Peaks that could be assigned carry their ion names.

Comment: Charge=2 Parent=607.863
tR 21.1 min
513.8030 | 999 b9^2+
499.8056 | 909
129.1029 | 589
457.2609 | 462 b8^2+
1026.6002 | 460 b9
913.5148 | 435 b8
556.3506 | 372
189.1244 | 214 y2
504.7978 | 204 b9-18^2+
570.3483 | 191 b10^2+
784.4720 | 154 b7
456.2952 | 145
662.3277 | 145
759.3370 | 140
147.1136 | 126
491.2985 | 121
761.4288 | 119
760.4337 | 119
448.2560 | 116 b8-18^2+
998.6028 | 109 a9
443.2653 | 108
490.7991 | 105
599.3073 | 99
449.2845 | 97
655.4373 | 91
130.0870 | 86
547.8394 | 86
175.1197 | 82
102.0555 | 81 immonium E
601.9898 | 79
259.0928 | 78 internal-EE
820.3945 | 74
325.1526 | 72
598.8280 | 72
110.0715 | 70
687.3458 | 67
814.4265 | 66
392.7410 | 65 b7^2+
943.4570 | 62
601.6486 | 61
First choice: LRGKTVEEILG (almost certain, 99%)
Modifications: none; Calculated mass: 1213.7030 Da; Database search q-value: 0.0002; Protein match: Small ribosomal subunit protein uS5 (rpsE, A0A8S0W1Z3); Residues: 156-166

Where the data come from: Sample origin: Acididesulfobacillus acetoxydans. Sample conditions: strain: DSM 29876; material: cells; medium: anoxic basal medium with glycerol and yeast extract; time: mid-exponential phase; treatment: sulfate as electron acceptor (20 mM sulfate). Cleavage enzyme: trypsin. Which instrument and fragmentation? Orbitrap Exploris 480 and HCD.